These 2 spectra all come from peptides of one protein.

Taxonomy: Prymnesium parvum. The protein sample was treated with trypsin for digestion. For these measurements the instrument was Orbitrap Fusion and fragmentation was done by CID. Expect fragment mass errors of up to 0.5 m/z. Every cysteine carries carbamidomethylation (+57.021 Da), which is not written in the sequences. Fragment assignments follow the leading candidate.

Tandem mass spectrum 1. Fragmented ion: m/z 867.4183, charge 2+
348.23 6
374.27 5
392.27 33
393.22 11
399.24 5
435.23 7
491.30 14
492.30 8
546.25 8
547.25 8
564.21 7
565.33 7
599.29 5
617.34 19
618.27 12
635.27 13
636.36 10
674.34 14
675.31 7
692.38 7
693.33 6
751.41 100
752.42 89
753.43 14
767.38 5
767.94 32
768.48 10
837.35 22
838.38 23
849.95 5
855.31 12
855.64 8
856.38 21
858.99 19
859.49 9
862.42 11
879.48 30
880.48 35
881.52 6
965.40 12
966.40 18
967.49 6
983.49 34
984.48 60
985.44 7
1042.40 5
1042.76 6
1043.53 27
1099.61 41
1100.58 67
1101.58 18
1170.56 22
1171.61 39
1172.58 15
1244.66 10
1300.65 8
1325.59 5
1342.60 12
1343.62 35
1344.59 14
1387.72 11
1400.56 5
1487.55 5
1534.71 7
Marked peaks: 348.23 (b3), 374.27 (y4-H2O), 392.27 (y4), 393.22 (y4 M+1), 435.23 (b4), 491.30 (y5), 546.25 (b5-H2O), 547.25 (b5-NH3), 564.21 (b5), 617.34 (b6-H2O), 635.27 (b6), 674.34 (b7-H2O), 692.38 (b7), 751.41 (y7), 767.38 (y14 2+), 837.35 (b8-H2O), 855.31 (b8), 862.42 (y8-NH3), 879.48 (y8), 965.40 (b9-H2O), 966.40 (b9-NH3), 967.49 (b9-NH3 M+1), 983.49 (b9), 1042.40 (y9), 1099.61 (y10), 1170.56 (y11), 1325.59 (b12-NH3), 1342.60 (b12)
Best match: TVFSEAGYQPYVGSTK
ID confidence: 0.99

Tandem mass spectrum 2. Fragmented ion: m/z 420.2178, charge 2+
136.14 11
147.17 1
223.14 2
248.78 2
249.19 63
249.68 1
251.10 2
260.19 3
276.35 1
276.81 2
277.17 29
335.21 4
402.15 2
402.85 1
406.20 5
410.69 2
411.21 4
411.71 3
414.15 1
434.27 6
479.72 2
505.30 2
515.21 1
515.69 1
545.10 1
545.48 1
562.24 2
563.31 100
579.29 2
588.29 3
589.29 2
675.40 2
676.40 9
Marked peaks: 147.17 (y1), 249.19 (a2), 277.17 (b2), 335.21 (y3), 406.20 (b3), 411.21 (p-H2O 2+), 434.27 (y4), 505.30 (b4), 563.31 (y5), 676.40 (y6)
Best match: YIEVGMK
ID confidence: 0.99

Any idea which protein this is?
Nodulation protein E (AB1Y20_014637, A0AB34IBD7).

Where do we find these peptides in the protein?
YIEVGMK (80-86), TVFSEAGYQPYVGSTK (372-387).

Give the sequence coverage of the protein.
Coverage: 23 of 465 residues, 5%.